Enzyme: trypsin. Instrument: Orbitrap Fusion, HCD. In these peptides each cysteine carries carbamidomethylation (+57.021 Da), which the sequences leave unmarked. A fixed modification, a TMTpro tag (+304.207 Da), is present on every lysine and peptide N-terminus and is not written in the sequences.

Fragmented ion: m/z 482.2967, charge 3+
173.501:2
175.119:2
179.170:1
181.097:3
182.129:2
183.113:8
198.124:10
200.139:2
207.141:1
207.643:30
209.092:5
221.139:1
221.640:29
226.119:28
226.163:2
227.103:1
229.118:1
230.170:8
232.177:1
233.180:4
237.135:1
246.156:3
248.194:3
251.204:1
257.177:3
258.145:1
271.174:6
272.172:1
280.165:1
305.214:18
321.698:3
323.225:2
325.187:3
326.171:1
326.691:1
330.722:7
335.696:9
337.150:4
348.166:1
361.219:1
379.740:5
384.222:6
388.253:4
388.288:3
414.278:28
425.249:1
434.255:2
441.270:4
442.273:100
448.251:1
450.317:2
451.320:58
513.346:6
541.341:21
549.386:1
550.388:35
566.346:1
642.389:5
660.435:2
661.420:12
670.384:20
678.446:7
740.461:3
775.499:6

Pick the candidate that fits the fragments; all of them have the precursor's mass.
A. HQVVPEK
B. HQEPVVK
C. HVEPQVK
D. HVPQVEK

C, sequence HVEPQVK. Matched b and y ion counts: 4 for A, 6 for B, 14 for C and 6 for D.

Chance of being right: 0.99
Peak annotations: 442.27 -> b1, 451.32 -> y1, 550.39 -> y2, 221.64 -> b1^2, 414.28 -> a1, 226.12 -> internal PQ, 541.34 -> b2, 670.38 -> b3, 305.21 -> tag ion, 661.42 -> y3-NH3, 198.12 -> internal PQ-CO, 335.70 -> b3^2, 678.45 -> y3, 775.50 -> y4, 513.35 -> a2, 271.17 -> b2^2, 384.22 -> b4^2, 642.39 -> a3, 209.09 -> internal EP-H2O, 379.74 -> y4-NH3^2, 388.25 -> y4^2, 325.19 -> internal PQV, 226.16 -> y1^2, 660.44 -> y3-H2O, 326.69 -> b3-H2O^2, 227.10 -> internal EP, 448.25 -> b5^2, 229.12 -> internal VE, 326.17 -> internal VEP